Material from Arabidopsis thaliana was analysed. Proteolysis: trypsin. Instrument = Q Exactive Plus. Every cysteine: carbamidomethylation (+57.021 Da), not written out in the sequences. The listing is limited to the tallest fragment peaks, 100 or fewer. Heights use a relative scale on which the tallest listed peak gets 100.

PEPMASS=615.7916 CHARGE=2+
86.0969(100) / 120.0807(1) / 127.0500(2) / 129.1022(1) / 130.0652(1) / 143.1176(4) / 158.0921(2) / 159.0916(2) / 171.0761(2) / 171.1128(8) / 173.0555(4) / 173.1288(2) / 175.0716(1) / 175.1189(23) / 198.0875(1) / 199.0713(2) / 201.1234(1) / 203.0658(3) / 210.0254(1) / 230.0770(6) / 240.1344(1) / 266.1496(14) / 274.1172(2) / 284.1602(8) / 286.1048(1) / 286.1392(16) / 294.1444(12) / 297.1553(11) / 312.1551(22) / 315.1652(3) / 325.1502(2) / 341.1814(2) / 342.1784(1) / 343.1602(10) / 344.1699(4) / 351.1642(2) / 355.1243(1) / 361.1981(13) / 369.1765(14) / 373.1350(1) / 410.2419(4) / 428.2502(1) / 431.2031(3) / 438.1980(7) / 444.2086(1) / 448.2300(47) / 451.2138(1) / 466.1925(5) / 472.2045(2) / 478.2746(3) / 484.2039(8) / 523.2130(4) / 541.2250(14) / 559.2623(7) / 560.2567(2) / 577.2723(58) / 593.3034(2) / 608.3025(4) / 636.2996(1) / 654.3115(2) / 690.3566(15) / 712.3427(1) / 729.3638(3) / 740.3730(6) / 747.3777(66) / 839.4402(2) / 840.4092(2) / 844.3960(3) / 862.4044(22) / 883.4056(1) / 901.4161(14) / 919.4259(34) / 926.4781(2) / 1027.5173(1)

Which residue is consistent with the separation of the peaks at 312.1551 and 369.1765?
A residue mass of 57.0215, that of glycine (G), matches the observed gap of 57.0214.

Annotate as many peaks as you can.
| m/z | ion |
|---|---|
| 175.1189 | y(1) |
| 361.1981 | y(2) |
| 448.2300 | y(3) |
| 577.2723 | y(4) |
| 690.3566 | y(5) |
| 747.3777 | y(6) |
| 862.4044 | y(7) |
| 919.4259 | y(8) |
| 199.0713 | b(2) |
| 312.1551 | b(3) |
| 369.1765 | b(4) |
| 484.2039 | b(5) |
| 541.2250 | b(6) |
| 654.3115 | b(7) |
| 158.0921 | y(1)-NH3 |
| 344.1699 | y(2)-NH3 |
| 431.2031 | y(3)-NH3 |
| 559.2623 | y(4)-H2O |
| 729.3638 | y(6)-H2O |
| 844.3960 | y(7)-H2O |
| 901.4161 | y(8)-H2O |
| 451.2138 | y(8)-H2O(2+) |
| 294.1444 | b(3)-H2O |
| 351.1642 | b(4)-H2O |
| 466.1925 | b(5)-H2O |
| 523.2130 | b(6)-H2O |
| 636.2996 | b(7)-H2O |
| 171.0761 | a(2) |
| 284.1602 | a(3) |
| 341.1814 | a(4) |
| 143.1176 | internal-LG-CO |
| 171.1128 | internal-LG |
| 173.0555 | internal-GD |
| 173.1288 | internal-SL-CO |
| 201.1234 | internal-SL |
| 230.0770 | internal-GDG |
| 274.1172 | internal-SW |
| 286.1392 | internal-LGD |
| 343.1602 | internal-LGDG |
| 86.0969 | imm. L/I |
| 159.0916 | imm. W |

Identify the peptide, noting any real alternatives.
[Gln->pyro-Glu]-QSLGDGLESWR
Match confidence: 99%
Another precursor seems to contribute: SDTSVFDVFGR [z=2] - b(2) 203.0658, y(4) 478.2746, y(5) 593.3034, y(6) 740.3730, y(7) 839.4402, y(8) 926.4781, y(9) 1027.5173